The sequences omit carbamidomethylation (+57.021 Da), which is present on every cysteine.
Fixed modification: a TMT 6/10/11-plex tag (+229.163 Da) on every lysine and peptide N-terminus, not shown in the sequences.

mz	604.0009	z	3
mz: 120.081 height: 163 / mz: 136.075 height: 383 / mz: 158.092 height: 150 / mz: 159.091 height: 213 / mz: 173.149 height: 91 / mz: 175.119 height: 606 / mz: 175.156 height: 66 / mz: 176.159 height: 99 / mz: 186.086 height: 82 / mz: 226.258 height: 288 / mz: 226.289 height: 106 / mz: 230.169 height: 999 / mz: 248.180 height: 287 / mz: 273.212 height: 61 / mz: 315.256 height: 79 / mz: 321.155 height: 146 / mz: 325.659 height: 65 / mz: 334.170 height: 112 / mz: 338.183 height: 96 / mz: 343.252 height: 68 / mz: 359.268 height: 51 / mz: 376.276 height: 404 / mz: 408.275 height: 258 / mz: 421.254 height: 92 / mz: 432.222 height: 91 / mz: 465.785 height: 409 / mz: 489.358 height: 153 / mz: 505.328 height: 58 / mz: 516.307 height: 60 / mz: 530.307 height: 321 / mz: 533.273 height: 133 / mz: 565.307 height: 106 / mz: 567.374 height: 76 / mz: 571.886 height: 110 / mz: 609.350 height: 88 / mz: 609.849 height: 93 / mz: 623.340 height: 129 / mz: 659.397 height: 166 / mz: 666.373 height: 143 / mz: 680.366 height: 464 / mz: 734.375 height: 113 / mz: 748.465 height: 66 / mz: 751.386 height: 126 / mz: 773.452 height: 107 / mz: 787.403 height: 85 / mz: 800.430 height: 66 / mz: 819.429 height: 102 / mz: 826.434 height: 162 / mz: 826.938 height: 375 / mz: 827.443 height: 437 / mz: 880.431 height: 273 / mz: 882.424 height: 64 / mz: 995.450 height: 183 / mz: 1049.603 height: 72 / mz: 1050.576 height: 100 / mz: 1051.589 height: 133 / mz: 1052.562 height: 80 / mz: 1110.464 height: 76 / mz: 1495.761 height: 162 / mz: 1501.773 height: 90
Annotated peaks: 175.119 y1 | 338.183 y2 | 565.307 y4 | 751.386 y5 | 880.431 y6 | 995.450 y7 | 1110.464 y8 | 734.375 y9^2+ | 343.252 b1 | 408.275 b3^2+ | 465.785 b4^2+ | 530.307 b5^2+ | 623.340 b6^2+ | 680.366 b7^2+ | 158.092 y1-NH3 | 321.155 y2-NH3 | 315.256 a1 | 136.075 imm. Y | 159.091 imm. W | 230.169 whole tag
Leading candidate: IKDDEWNIYR (99%)
Modifications: only the fixed ones
Chemical formula: C77[13C]8H130N18[15N]2O23
Mass error: -1.0 ppm
Backbone bonds with an ion: 9 of 9
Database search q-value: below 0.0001
Protein's organism: Homo sapiens
Precursor neutral mass: 1808.981 Da

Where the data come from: Biological source: Homo sapiens. Sample details: strain: SaOS-2; material: osteosarcoma cells; tmt mix: MST4 overexpression and empty vector control, three replicates each. The protein sample was treated with trypsin for digestion. Which instrument and fragmentation? Orbitrap Fusion and HCD.